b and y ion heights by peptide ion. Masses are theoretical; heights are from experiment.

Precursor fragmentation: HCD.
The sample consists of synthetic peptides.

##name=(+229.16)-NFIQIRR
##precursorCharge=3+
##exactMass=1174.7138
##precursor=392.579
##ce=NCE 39
175.119 : 680 (y1)
222.656 : 30 (y3 2+)
286.685 : 40 (y4 2+)
331.220 : 30 (y2)
343.227 : 60 (y5 2+)
344.213 : 1000 (b1)
416.761 : 100 (y6 2+)
444.304 : 40 (y3)
491.282 : 750 (b2)
501.308 : 40 (b6 2+)
572.363 : 50 (y4)
604.366 : 100 (b3)
685.447 : 20 (y5)
732.424 : 40 (b4)
845.508 : 10 (b5)
//

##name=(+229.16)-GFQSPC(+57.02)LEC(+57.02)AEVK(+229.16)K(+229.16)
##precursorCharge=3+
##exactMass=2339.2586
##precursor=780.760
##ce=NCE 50
287.192 : 790 (b1)
367.270 : 10 (y2 2+)
376.276 : 440 (y1)
416.805 : 20 (y3 2+)
434.260 : 850 (b2)
562.319 : 1000 (b3)
596.860 : 10 (y6 2+)
649.351 : 730 (b4)
733.534 : 130 (y2)
746.403 : 20 (b5)
832.602 : 50 (y3)
906.434 : 200 (b6)
961.645 : 30 (y4)
1019.518 : 50 (b7)
1032.682 : 20 (y5)
1148.561 : 50 (b8)
1192.712 : 20 (y6)
1308.591 : 20 (b9)
//

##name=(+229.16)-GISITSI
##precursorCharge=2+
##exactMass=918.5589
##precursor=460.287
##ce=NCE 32
132.102 : 430 (y1)
219.134 : 900 (y2)
400.276 : 320 (b2)
487.308 : 960 (b3)
600.392 : 1000 (b4)
701.440 : 600 (b5)
788.472 : 220 (b6)
//

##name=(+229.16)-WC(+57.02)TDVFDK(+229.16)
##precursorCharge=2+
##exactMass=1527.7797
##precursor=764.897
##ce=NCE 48
376.276 : 1000 (y1)
416.250 : 510 (b1)
491.303 : 190 (y2)
576.280 : 220 (b2)
638.371 : 220 (y3)
677.328 : 70 (b3)
737.440 : 140 (y4)
792.355 : 920 (b4)
852.466 : 30 (y5)
891.423 : 70 (b5)
1153.519 : 30 (b7)
//

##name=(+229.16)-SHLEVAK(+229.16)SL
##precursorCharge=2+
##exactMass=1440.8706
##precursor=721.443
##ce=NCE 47
110.071 : 1000 (imm. H)
317.202 : 880 (b1)
454.261 : 930 (b2)
567.345 : 470 (b3)
576.392 : 190 (y3)
647.429 : 230 (y4)
696.388 : 770 (b4)
746.497 : 120 (y5)
795.456 : 210 (b5)
866.493 : 120 (b6)
875.540 : 130 (y6)
//